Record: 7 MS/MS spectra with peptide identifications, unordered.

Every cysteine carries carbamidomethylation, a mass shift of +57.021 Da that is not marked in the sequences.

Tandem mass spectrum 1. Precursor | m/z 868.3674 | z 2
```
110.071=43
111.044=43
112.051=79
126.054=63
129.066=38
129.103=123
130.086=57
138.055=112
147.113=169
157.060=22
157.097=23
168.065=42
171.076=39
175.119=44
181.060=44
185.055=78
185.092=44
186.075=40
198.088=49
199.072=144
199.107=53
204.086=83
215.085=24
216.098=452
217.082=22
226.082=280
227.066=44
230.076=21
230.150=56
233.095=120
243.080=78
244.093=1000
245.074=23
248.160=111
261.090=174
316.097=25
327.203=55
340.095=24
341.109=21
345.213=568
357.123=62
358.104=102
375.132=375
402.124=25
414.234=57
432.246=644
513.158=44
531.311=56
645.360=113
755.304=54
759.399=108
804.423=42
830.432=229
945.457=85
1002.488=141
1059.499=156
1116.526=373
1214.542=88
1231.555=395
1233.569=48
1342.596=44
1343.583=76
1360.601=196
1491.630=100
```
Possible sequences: {"NEMEN[+0.9840]GGGDANNVSPTK with an M+1 precursor": "90%"}
PTMs: deamidation on N5
Chemical formula: C67H107N21O31S
Calculated monoisotopic mass: 1733.7163 Da
Bond coverage: 15 of 16
Peaks accounted for:
```
110.071=43 <?>
111.044=43 <?>
112.051=79 <?>
126.054=63 <?>
129.066=38 <?>
129.103=123 <y_1-H2O>
130.086=57 <y_1-NH3>
138.055=112 <?>
147.113=169 <y_1>
157.060=22 <?>
157.097=23 <internal SP-CO>
168.065=42 <?>
171.076=39 <?>
175.119=44 <?>
181.060=44 <?>
185.055=78 <?>
185.092=44 <internal SP>
186.075=40 <?>
198.088=49 <?>
199.072=144 <?>
199.107=53 <internal PT>
204.086=83 <?>
215.085=24 <?>
216.098=452 <a_2>
217.082=22 <?>
226.082=280 <b_2-H2O>
227.066=44 <b_2-NH3>
230.076=21 <internal N[+0.9840]GG>
230.150=56 <y_2-H2O>
233.095=120 <internal EM-CO>
243.080=78 <internal EM-H2O>
244.093=1000 <b_2>
245.074=23 <?>
248.160=111 <y_2>
261.090=174 <internal EM>
316.097=25 <?>
327.203=55 <y_3-H2O>
340.095=24 <?>
341.109=21 <?>
345.213=568 <y_3>
357.123=62 <b_3-H2O>
358.104=102 <b_3-NH3>
375.132=375 <b_3>
402.124=25 <?>
414.234=57 <y_4-H2O>
432.246=644 <y_4>
513.158=44 <?>
531.311=56 <y_5>
645.360=113 <y_6>
755.304=54 <?>
759.399=108 <y_7>
804.423=42 <?>
830.432=229 <y_8>
945.457=85 <y_9>
1002.488=141 <y_10>
1059.499=156 <y_11>
1116.526=373 <y_12>
1214.542=88 <y_13-NH3>
1231.555=395 <y_13>
1233.569=48 <?>
1342.596=44 <y_14-H2O>
1343.583=76 <y_14-NH3>
1360.601=196 <y_14>
1491.630=100 <y_15>
```

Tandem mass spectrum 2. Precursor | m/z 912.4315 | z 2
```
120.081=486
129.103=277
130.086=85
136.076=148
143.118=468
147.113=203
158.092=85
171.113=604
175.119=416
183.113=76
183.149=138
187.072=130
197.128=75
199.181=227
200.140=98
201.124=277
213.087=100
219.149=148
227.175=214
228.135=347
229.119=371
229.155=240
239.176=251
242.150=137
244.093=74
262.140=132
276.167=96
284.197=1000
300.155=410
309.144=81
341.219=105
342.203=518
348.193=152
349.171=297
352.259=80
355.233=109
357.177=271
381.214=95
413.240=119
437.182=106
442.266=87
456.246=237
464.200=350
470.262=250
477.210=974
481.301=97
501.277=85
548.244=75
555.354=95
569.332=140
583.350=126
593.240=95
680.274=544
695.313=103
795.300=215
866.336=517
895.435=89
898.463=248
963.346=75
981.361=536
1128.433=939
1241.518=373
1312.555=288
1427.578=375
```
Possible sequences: {"GILLDALFDADSEDSDK": "99%"}
PTMs: none
Chemical formula: C78H122N18O32
Calculated monoisotopic mass: 1822.8473 Da
Bond coverage: 15 of 16
Peaks accounted for:
```
120.081=486 <imm. F>
129.103=277 <y_1-H2O>
130.086=85 <y_1-NH3>
136.076=148 <?>
143.118=468 <a_2>
147.113=203 <y_1>
158.092=85 <?>
171.113=604 <b_2>
175.119=416 <?>
183.113=76 <?>
183.149=138 <?>
187.072=130 <internal DA>
197.128=75 <?>
199.181=227 <internal IL-CO>
200.140=98 <?>
201.124=277 <internal LD-CO>
213.087=100 <?>
219.149=148 <?>
227.175=214 <internal IL>
228.135=347 <?>
229.119=371 <internal LD>
229.155=240 <?>
239.176=251 <?>
242.150=137 <?>
244.093=74 <?>
262.140=132 <y_2>
276.167=96 <?>
284.197=1000 <b_3>
300.155=410 <internal LDA>
309.144=81 <?>
341.219=105 <?>
342.203=518 <internal LLD>
348.193=152 <?>
349.171=297 <y_3>
352.259=80 <?>
355.233=109 <?>
357.177=271 <?>
381.214=95 <?>
413.240=119 <internal LLDA>
437.182=106 <?>
442.266=87 <?>
456.246=237 <?>
464.200=350 <y_4>
470.262=250 <?>
477.210=974 <?>
481.301=97 <?>
501.277=85 <?>
548.244=75 <?>
555.354=95 <a_6>
569.332=140 <?>
583.350=126 <b_6>
593.240=95 <y_5>
680.274=544 <y_6>
695.313=103 <?>
795.300=215 <y_7>
866.336=517 <y_8>
895.435=89 <?>
898.463=248 <?>
963.346=75 <y_9-H2O>
981.361=536 <y_9>
1128.433=939 <y_10>
1241.518=373 <y_11>
1312.555=288 <y_12>
1427.578=375 <y_13>
```

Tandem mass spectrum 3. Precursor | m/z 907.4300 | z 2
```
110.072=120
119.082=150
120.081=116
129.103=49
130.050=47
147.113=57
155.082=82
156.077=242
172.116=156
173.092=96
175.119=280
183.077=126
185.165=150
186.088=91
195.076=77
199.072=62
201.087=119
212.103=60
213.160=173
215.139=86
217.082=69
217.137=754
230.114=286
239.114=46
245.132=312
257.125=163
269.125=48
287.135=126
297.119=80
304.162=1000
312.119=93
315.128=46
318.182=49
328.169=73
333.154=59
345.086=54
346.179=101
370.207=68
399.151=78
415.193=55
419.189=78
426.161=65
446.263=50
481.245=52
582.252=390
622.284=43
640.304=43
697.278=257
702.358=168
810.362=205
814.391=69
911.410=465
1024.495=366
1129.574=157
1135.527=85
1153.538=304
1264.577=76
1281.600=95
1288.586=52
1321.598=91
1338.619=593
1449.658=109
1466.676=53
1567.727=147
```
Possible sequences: {"MITQGQELTIDYDER with an M+2 precursor": "99%"}
PTMs: none
Chemical formula: C76H122N20O29S
Calculated monoisotopic mass: 1810.8407 Da
Bond coverage: 13 of 14
Peaks accounted for:
```
110.072=120 <?>
119.082=150 <?>
120.081=116 <?>
129.103=49 <?>
130.050=47 <?>
147.113=57 <?>
155.082=82 <?>
156.077=242 <?>
172.116=156 <?>
173.092=96 <?>
175.119=280 <y_1>
183.077=126 <?>
185.165=150 <?>
186.088=91 <internal QG>
195.076=77 <?>
199.072=62 <?>
201.087=119 <?>
212.103=60 <internal TQ-H2O>
213.160=173 <?>
215.139=86 <internal IT>
217.082=69 <?>
217.137=754 <a_2>
230.114=286 <internal TQ>
239.114=46 <?>
245.132=312 <b_2>
257.125=163 <?>
269.125=48 <?>
287.135=126 <y_2-NH3>
297.119=80 <internal GQE-H2O>
304.162=1000 <y_2>
312.119=93 <?>
315.128=46 <internal GQE>
318.182=49 <a_3>
328.169=73 <b_3-H2O>
333.154=59 <?>
345.086=54 <?>
346.179=101 <b_3>
370.207=68 <?>
399.151=78 <?>
415.193=55 <internal TQGQ>
419.189=78 <y_3>
426.161=65 <?>
446.263=50 <?>
481.245=52 <?>
582.252=390 <y_4>
622.284=43 <?>
640.304=43 <?>
697.278=257 <y_5>
702.358=168 <?>
810.362=205 <y_6>
814.391=69 <?>
911.410=465 <y_7>
1024.495=366 <y_8>
1129.574=157 <?>
1135.527=85 <y_9-H2O>
1153.538=304 <y_9>
1264.577=76 <y_10-NH3>
1281.600=95 <y_10>
1288.586=52 <?>
1321.598=91 <y_11-NH3>
1338.619=593 <y_11>
1449.658=109 <y_12-NH3>
1466.676=53 <y_12>
1567.727=147 <y_13>
```

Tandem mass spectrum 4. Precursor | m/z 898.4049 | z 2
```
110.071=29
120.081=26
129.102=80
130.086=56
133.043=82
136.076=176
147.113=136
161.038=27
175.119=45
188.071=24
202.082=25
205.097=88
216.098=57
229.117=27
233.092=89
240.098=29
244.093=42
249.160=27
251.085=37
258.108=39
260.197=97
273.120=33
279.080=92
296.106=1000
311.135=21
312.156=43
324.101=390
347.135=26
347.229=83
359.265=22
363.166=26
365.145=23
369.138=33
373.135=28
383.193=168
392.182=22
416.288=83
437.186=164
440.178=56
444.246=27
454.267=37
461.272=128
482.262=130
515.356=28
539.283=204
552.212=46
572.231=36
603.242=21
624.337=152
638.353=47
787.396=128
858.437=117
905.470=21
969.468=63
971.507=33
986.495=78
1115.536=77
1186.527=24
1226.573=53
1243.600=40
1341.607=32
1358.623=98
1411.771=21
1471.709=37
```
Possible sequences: {"CYLDQEQAYYNSIK with an M+1 precursor": "99%"}
PTMs: only the fixed ones
Chemical formula: C79H115N19O27S
Calculated monoisotopic mass: 1793.7931 Da
Bond coverage: 12 of 13
Peaks accounted for:
```
110.071=29 <?>
120.081=26 <?>
129.102=80 <y_1-H2O>
130.086=56 <y_1-NH3>
133.043=82 <a_1>
136.076=176 <imm. Y>
147.113=136 <y_1>
161.038=27 <?>
175.119=45 <?>
188.071=24 <?>
202.082=25 <internal NS>
205.097=88 <?>
216.098=57 <internal DQ-CO>
229.117=27 <internal LD>
233.092=89 <?>
240.098=29 <internal QE-H2O>
244.093=42 <internal DQ>
249.160=27 <?>
251.085=37 <?>
258.108=39 <internal QE>
260.197=97 <y_2>
273.120=33 <?>
279.080=92 <?>
296.106=1000 <a_2>
311.135=21 <?>
312.156=43 <?>
324.101=390 <b_2>
347.135=26 <internal YNS-H2O>
347.229=83 <y_3>
359.265=22 <?>
363.166=26 <internal QAY>
365.145=23 <internal YNS>
369.138=33 <?>
373.135=28 <internal DQE>
383.193=168 <?>
392.182=22 <internal YLD>
416.288=83 <?>
437.186=164 <b_3>
440.178=56 <?>
444.246=27 <y_4-NH3>
454.267=37 <?>
461.272=128 <y_4>
482.262=130 <?>
515.356=28 <?>
539.283=204 <?>
552.212=46 <b_4>
572.231=36 <?>
603.242=21 <?>
624.337=152 <y_5>
638.353=47 <?>
787.396=128 <y_6>
858.437=117 <y_7>
905.470=21 <?>
969.468=63 <y_8-NH3>
971.507=33 <?>
986.495=78 <y_8>
1115.536=77 <y_9>
1186.527=24 <?>
1226.573=53 <y_10-NH3>
1243.600=40 <y_10>
1341.607=32 <y_11-NH3>
1358.623=98 <y_11>
1411.771=21 <?>
1471.709=37 <y_12>
```

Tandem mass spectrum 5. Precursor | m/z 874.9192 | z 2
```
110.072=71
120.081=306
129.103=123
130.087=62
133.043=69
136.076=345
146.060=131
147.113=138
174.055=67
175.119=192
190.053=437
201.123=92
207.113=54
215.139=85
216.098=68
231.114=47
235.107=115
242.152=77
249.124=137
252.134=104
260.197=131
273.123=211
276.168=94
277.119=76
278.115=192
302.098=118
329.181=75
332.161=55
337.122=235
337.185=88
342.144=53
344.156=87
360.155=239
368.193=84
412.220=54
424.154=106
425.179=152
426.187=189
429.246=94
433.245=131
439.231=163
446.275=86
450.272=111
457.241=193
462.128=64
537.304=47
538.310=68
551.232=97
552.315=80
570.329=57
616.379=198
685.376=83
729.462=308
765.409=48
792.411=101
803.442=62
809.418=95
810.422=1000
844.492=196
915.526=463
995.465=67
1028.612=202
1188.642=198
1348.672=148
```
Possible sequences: {"VN[+0.9840]GECCIADLGLAVTR": "90%"}
PTMs: deamidation on N2
Chemical formula: C71H121N21O26S2
Calculated monoisotopic mass: 1747.8233 Da
Bond coverage: 10 of 15
Peaks accounted for:
```
110.072=71 <?>
120.081=306 <?>
129.103=123 <?>
130.087=62 <?>
133.043=69 <imm. C(cam)>
136.076=345 <?>
146.060=131 <?>
147.113=138 <?>
174.055=67 <?>
175.119=192 <y_1>
190.053=437 <?>
201.123=92 <?>
207.113=54 <?>
215.139=85 <?>
216.098=68 <?>
231.114=47 <?>
235.107=115 <?>
242.152=77 <internal GLA>
249.124=137 <?>
252.134=104 <?>
260.197=131 <?>
273.123=211 <?>
276.168=94 <y_2>
277.119=76 <?>
278.115=192 <?>
302.098=118 <internal N[+0.9840]GE>
329.181=75 <?>
332.161=55 <?>
337.122=235 <?>
337.185=88 <?>
342.144=53 <?>
344.156=87 <?>
360.155=239 <?>
368.193=84 <?>
412.220=54 <?>
424.154=106 <?>
425.179=152 <?>
426.187=189 <?>
429.246=94 <y_4-NH3>
433.245=131 <?>
439.231=163 <?>
446.275=86 <y_4>
450.272=111 <?>
457.241=193 <?>
462.128=64 <internal N[+0.9840]GEC>
537.304=47 <?>
538.310=68 <?>
551.232=97 <?>
552.315=80 <?>
570.329=57 <?>
616.379=198 <y_6>
685.376=83 <?>
729.462=308 <y_7>
765.409=48 <?>
792.411=101 <?>
803.442=62 <?>
809.418=95 <?>
810.422=1000 <?>
844.492=196 <y_8>
915.526=463 <y_9>
995.465=67 <?>
1028.612=202 <y_10>
1188.642=198 <y_11>
1348.672=148 <y_12>
```

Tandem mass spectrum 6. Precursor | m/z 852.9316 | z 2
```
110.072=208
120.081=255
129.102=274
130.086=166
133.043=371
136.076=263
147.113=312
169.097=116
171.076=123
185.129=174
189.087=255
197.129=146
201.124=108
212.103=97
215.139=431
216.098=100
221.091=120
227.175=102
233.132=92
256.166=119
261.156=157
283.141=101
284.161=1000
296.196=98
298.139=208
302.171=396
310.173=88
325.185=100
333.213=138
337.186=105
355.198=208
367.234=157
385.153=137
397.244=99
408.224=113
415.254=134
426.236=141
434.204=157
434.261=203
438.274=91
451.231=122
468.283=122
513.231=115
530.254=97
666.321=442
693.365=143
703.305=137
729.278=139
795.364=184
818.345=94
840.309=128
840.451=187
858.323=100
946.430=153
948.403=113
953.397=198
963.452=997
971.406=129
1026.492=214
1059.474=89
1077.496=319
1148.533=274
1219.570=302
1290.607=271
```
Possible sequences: {"TSILAAANPAESQW[+3.9949]NK": "90%"}
PTMs: oxidation to kynurenine on W14
Chemical formula: C73H117N21O26
Calculated monoisotopic mass: 1703.8479 Da
Bond coverage: 12 of 15
Peaks accounted for:
```
110.072=208 <?>
120.081=255 <?>
129.102=274 <y_1-H2O>
130.086=166 <y_1-NH3>
133.043=371 <?>
136.076=263 <?>
147.113=312 <y_1>
169.097=116 <internal PA>
171.076=123 <b_2-H2O>
185.129=174 <internal LA>
189.087=255 <b_2>
197.129=146 <?>
201.124=108 <internal SI>
212.103=97 <internal NP>
215.139=431 <?>
216.098=100 <internal SQ>
221.091=120 <?>
227.175=102 <internal IL>
233.132=92 <?>
256.166=119 <internal LAA>
261.156=157 <y_2>
283.141=101 <internal ANP>
284.161=1000 <b_3-H2O>
296.196=98 <?>
298.139=208 <internal PAE>
302.171=396 <b_3>
310.173=88 <?>
325.185=100 <?>
333.213=138 <?>
337.186=105 <?>
355.198=208 <?>
367.234=157 <?>
385.153=137 <?>
397.244=99 <b_4-H2O>
408.224=113 <?>
415.254=134 <b_4>
426.236=141 <?>
434.204=157 <y_3-NH3>
434.261=203 <?>
438.274=91 <?>
451.231=122 <y_3>
468.283=122 <b_5-H2O>
513.231=115 <internal PAESQ>
530.254=97 <?>
666.321=442 <y_5>
693.365=143 <?>
703.305=137 <internal PAESQW[+3.9949]>
729.278=139 <?>
795.364=184 <y_6>
818.345=94 <?>
840.309=128 <?>
840.451=187 <?>
858.323=100 <?>
946.430=153 <y_8-NH3>
948.403=113 <?>
953.397=198 <?>
963.452=997 <y_8>
971.406=129 <?>
1026.492=214 <?>
1059.474=89 <?>
1077.496=319 <y_9>
1148.533=274 <y_10>
1219.570=302 <y_11>
1290.607=271 <y_12>
```

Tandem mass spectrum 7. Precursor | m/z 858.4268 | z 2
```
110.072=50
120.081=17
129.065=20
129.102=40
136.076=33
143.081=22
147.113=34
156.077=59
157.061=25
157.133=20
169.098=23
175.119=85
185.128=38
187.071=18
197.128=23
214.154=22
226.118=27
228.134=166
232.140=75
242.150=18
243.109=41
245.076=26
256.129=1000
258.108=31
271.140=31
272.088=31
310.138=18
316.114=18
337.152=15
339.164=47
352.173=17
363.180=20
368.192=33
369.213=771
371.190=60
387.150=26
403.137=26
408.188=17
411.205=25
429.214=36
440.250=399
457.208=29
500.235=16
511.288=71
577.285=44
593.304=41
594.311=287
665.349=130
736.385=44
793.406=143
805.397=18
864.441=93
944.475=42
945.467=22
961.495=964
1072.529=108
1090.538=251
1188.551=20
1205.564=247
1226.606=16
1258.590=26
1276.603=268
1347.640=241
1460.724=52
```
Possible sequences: {"[+27.9949]-GAVLAADEPAGAAPQHGR": "90%"}
PTMs: formylation on the N-terminus
Chemical formula: C72H114N24O25
Calculated monoisotopic mass: 1714.8387 Da
Bond coverage: 14 of 17
Peaks accounted for:
```
110.072=50 <imm. H>
120.081=17 <?>
129.065=20 <a_2>
129.102=40 <?>
136.076=33 <?>
143.081=22 <internal AA>
147.113=34 <?>
156.077=59 <?>
157.061=25 <b_2>
157.133=20 <internal LA-CO>
169.098=23 <internal PA>
175.119=85 <y_1>
185.128=38 <internal LA>
187.071=18 <internal AD>
197.128=23 <?>
214.154=22 <?>
226.118=27 <internal PQ>
228.134=166 <a_3>
232.140=75 <y_2>
242.150=18 <?>
243.109=41 <?>
245.076=26 <internal DE>
256.129=1000 <b_3>
258.108=31 <internal AAD>
271.140=31 <internal AGAA>
272.088=31 <?>
310.138=18 <?>
316.114=18 <internal ADE>
337.152=15 <?>
339.164=47 <?>
352.173=17 <y_3-NH3>
363.180=20 <internal PQH>
368.192=33 <internal AAPQ>
369.213=771 <b_4>
371.190=60 <internal LAAD>
387.150=26 <internal AADE>
403.137=26 <?>
408.188=17 <?>
411.205=25 <?>
429.214=36 <?>
440.250=399 <b_5>
457.208=29 <?>
500.235=16 <?>
511.288=71 <b_6>
577.285=44 <y_5-NH3>
593.304=41 <?>
594.311=287 <y_5>
665.349=130 <y_6>
736.385=44 <y_7>
793.406=143 <y_8>
805.397=18 <?>
864.441=93 <y_9>
944.475=42 <y_10-NH3>
945.467=22 <?>
961.495=964 <y_10>
1072.529=108 <y_11-H2O>
1090.538=251 <y_11>
1188.551=20 <?>
1205.564=247 <y_12>
1226.606=16 <?>
1258.590=26 <y_13-H2O>
1276.603=268 <y_13>
1347.640=241 <?>
1460.724=52 <y_15>
```

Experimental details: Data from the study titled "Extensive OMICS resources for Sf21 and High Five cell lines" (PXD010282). Organisms in this study: Spodoptera frugiperda and Trichoplusia ni. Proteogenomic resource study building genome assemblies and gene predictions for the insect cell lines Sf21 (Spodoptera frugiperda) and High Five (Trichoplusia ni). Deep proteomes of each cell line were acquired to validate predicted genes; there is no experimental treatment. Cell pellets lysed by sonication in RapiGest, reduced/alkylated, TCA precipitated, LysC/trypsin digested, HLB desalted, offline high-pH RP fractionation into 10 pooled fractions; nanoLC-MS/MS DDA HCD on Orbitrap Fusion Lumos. The protease here was trypsin. Multiply charged fragments may be listed at their singly charged m/z, since the data were charge-deconvoluted.